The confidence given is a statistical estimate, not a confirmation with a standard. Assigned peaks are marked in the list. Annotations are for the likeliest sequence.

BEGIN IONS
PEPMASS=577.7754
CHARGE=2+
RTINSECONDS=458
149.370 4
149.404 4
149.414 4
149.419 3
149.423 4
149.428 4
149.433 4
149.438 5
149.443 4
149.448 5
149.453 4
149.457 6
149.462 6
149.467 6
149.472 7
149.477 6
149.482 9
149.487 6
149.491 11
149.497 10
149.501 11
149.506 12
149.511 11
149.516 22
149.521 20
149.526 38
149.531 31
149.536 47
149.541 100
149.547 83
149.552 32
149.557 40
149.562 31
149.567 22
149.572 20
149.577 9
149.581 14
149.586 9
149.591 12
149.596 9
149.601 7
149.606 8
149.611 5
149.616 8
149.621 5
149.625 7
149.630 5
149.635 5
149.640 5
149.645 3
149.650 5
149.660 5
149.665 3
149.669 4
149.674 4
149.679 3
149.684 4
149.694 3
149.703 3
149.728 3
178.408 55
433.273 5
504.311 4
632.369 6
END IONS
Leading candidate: no peptide assigned
Measured neutral mass: 1153.536 Da

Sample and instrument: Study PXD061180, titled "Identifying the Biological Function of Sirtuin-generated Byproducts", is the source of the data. The sample derives from Homo sapiens. Sample conditions: strain: HCT116; material: cell lysate; extract: soluble fraction after 48-58 °C heat gradient; multiplexed treatments: water control, O-acetyl-ADP-ribose, ADP-ribose, nicotinamide, NAD, AMP (1 mM each). Enzyme: trypsin. Mass spectrometer Orbitrap Fusion Lumos, fragmentation HCD.